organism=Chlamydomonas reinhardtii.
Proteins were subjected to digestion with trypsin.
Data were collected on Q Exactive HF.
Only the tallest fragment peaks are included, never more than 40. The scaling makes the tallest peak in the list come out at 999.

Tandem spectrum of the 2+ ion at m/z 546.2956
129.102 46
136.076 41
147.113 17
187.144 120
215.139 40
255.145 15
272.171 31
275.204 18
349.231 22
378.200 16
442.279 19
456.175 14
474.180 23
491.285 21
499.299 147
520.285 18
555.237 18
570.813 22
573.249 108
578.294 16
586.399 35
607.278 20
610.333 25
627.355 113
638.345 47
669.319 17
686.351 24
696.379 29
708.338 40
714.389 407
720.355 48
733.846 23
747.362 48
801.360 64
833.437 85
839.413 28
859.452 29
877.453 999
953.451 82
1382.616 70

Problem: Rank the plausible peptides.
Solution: TLYSQGGIPR
Match confidence: very high

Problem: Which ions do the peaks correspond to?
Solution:
imm Y: 136.076
a2: 187.144
b2: 215.139
y2-NH3: 255.145
y2: 272.171
b3: 378.200
y4: 442.279
y5: 499.299
y6-NH3: 610.333
y6: 627.355
y7-H2O: 696.379
y7: 714.389
y8: 877.453

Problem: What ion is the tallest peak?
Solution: m/z 877.453, ion y8, the last 8 residues (YSQGGIPR), charge 1+.

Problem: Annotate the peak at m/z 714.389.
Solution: Assignment for m/z 714.389: y7, i.e. the last 7 residues (SQGGIPR), charge 1+.

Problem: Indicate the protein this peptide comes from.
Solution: Uncharacterized protein (CHLRE_11g467535v5, A8JF47), residues 166 to 175.

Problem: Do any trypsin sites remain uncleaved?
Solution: None.